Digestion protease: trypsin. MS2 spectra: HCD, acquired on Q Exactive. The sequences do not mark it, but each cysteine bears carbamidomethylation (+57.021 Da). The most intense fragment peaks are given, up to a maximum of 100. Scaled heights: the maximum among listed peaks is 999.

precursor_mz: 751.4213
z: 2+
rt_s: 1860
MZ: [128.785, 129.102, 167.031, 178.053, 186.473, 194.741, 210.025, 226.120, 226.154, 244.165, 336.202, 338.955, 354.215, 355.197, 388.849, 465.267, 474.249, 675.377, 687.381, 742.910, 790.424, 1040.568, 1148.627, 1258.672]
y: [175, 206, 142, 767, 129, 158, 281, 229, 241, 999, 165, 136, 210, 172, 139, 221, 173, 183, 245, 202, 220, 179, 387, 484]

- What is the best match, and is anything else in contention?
  1. KPQPDHILVTEPK (confidence 0.99)

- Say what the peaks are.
  129.10 → y1-H2O
226.12 → PQ internal
226.15 → b2
244.17 → y2
336.20 → b3-H2O
354.22 → b3
355.20 → y3-H2O
465.27 → b8²⁺
474.25 → y4
675.38 → PDHILV internal
687.38 → y12²⁺
742.91 → p-NH3²⁺
1148.63 → y10
1258.67 → b11

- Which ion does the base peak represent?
  That peak, m/z 244.165, is y2: the last 2 residues (PK), charge 1+.

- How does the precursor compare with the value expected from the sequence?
  The expected m/z is 751.4223, making the error -1.3 ppm.

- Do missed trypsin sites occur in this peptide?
  It has none.

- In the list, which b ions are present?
  b2, b3, b8 and b11.